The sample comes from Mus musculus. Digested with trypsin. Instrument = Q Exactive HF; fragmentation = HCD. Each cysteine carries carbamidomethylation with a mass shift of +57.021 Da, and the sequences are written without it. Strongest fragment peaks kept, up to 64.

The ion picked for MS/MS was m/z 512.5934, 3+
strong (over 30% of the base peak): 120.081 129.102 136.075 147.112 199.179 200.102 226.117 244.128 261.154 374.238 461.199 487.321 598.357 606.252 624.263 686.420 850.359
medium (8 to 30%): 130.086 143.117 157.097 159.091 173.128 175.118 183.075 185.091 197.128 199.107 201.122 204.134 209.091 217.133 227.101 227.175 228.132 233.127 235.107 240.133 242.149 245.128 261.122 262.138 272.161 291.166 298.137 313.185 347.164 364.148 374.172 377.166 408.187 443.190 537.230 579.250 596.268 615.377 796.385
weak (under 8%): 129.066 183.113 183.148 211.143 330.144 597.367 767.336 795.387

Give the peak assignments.
y1+ = 147.112, y2+ = 261.154, y3+ = 374.238, y4+ = 487.321, y5+ = 615.377, y6+ = 686.420, b2+ = 261.122, b3+ = 408.187, b4+ = 537.230, b5+ = 624.263, b7+ = 850.359, y1-H2O+ = 129.102, y1-NH3+ = 130.086, y2-NH3+ = 244.128, y5-NH3+ = 598.357, b5-H2O+ = 606.252, a2+ = 233.127, a5+ = 596.268, SP-CO internal = 157.097, SP internal = 185.091, PE-CO internal = 199.107, LL-CO internal = 199.179, AQ internal = 200.102, PE-H2O internal = 209.091, PF-CO internal = 217.133, PE internal = 227.101, LL internal = 227.175, LN internal = 228.132, QL internal = 242.149, PF internal = 245.128, PEA internal = 298.137, AQL internal = 313.185, FES internal = 364.148, PFE internal = 374.172, PFES internal = 461.199, immonium F = 120.081, immonium Y = 136.075

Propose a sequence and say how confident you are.
YPFESPEAQLLNK (0.95)

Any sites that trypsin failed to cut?
There are none.